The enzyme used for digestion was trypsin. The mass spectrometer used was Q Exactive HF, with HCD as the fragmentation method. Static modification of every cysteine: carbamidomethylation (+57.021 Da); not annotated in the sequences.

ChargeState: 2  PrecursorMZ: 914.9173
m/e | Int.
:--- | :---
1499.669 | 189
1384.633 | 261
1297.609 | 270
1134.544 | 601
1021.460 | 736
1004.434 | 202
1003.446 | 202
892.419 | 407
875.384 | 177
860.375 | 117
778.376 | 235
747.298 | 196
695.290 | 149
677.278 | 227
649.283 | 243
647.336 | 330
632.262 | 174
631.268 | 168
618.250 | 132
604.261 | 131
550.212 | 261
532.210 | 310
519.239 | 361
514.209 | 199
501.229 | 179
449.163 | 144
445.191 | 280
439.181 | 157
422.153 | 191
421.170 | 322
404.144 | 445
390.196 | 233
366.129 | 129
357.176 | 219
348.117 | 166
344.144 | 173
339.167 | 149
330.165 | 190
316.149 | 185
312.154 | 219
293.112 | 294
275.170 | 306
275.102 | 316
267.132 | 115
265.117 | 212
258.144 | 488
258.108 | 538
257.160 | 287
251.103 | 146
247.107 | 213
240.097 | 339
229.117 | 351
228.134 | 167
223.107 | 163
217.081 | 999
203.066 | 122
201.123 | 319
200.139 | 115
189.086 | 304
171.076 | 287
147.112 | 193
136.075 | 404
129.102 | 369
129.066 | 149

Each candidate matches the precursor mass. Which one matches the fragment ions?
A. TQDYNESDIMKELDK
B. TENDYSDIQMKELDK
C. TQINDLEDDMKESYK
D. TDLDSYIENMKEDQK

D

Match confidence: almost certain
Interpreted peaks:
y1-H2O: 129.102
Y immonium: 136.075
y1: 147.112
a2: 189.086
internal DL-CO: 201.123
internal DS: 203.066
b2: 217.081
internal SY-CO: 223.107
internal DL: 229.117
internal SY: 251.103
y2-H2O: 257.160
y2-NH3: 258.144
y2: 275.170
b3-H2O: 312.154
internal LDS: 316.149
b3: 330.165
internal IEN-H2O: 339.167
internal DLD: 344.144
internal DSY-H2O: 348.117
internal IEN: 357.176
internal DSY: 366.129
y3: 390.196
b4: 445.191
y4-H2O: 501.229
b5-H2O: 514.209
y4: 519.239
y5: 647.336
b6-H2O: 677.278
b6: 695.290
y6: 778.376
y7-NH3: 875.384
y7: 892.419
y8-H2O: 1003.446
y8-NH3: 1004.434
y8: 1021.460
y9: 1134.544
y10: 1297.609
y11: 1384.633
y12: 1499.669